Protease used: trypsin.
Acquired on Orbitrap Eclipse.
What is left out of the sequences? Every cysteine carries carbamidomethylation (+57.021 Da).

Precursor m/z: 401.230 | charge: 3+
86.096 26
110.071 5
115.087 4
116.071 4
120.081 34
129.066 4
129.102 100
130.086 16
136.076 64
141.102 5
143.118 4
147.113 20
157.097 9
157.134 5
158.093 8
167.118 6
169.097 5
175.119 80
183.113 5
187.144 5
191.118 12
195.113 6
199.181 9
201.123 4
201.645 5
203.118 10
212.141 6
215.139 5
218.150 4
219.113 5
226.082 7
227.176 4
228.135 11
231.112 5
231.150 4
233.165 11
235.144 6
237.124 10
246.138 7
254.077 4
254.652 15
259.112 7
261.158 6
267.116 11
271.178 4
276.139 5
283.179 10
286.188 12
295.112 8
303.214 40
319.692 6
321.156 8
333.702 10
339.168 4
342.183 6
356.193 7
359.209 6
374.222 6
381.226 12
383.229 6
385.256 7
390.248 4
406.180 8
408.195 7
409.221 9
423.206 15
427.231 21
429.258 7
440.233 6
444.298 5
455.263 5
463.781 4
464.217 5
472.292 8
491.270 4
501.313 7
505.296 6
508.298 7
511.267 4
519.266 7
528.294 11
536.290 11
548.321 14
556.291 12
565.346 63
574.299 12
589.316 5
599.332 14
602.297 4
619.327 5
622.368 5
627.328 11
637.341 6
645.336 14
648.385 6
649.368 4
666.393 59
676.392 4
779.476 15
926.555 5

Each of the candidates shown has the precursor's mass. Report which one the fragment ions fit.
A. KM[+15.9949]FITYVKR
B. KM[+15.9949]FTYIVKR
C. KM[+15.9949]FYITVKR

A (KM[+15.9949]FITYVKR). b and y ions that find a matching peak: 15 for A, 9 for B and 9 for C.

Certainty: 0.99
Peak annotations:
y1	175.12
imm. Y	136.08
y4	565.35
y5	666.39
y2	303.21
imm. F	120.08
imm. L/I	86.10
b3	423.21
y6	779.48
y4-NH3	548.32
y2-NH3	286.19
int(M[+15.9949]F-CO)	267.12
y8-H2O++	528.29
b4	536.29
int(FI-CO)	233.17
y4++	283.18
y5++	333.70
int(M[+15.9949]F)	295.11
b4-CH4SO	472.29
b3-NH3	406.18
y1-NH3	158.09
int(M[+15.9949]FI)	408.20
b2-NH3	259.11
b4-NH3	519.27
a4	508.30
y3-NH3	385.26
b3-CH4SO	359.21
int(FI)	261.16
b5	637.34
y5-H2O	648.39
b2-CH4SO	212.14
b5-H2O	619.33
int(IT)	215.14
y7-NH3++	455.26
y3++	201.65
int(IT-CO)	187.14
y7	926.56
b2	276.14
y5-NH3	649.37
y7++	463.78
y6++	390.25